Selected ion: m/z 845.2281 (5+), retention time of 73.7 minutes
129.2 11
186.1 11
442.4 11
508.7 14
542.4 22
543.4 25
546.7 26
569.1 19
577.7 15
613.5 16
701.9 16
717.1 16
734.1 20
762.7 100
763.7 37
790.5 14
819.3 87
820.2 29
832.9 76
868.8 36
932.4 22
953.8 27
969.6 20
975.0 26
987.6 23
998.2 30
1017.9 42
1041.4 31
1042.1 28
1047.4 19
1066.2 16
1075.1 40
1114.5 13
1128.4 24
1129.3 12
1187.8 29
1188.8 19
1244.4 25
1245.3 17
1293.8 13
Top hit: NVAHNSLM[Oxidation]AM[Oxidation]AEETGEHLYWGLVLGSQDKVVLRPTAPR, probability 0.90
Backbone bonds with an ion: 13 of 37
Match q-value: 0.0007
Peak annotations: 186.1: a2 | 442.4: b8^2+ | 569.1: y10^2+ | 734.1: y13^2+ | 762.7: y14^2+ | 790.5: y21^3+ | 819.3: y15^2+ | 868.8: y16^2+ | 953.8: y18^2+ | 1017.9: y27^3+ | 1041.4: y28^3+ | 1066.2: b19^2+ | 1128.4: y20^2+ | 1187.8: b21^2+ | 1244.4: b22^2+ or y22-18^2+ | 1293.8: b23^2+

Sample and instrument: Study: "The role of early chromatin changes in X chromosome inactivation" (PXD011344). Sample source (organism): Mus musculus. Conditions of this sample: strain: TX1072 female embryonic stem cell line or derived clone; material: embryonic stem cell nuclear extract; extract: anti-FLAG immunoprecipitation, on-bead digest. The digest was prepared with trypsin. The fragmentation method was HCD, and the measurements were made on Orbitrap Fusion. The fragment scans are low resolution (about ±0.5 m/z).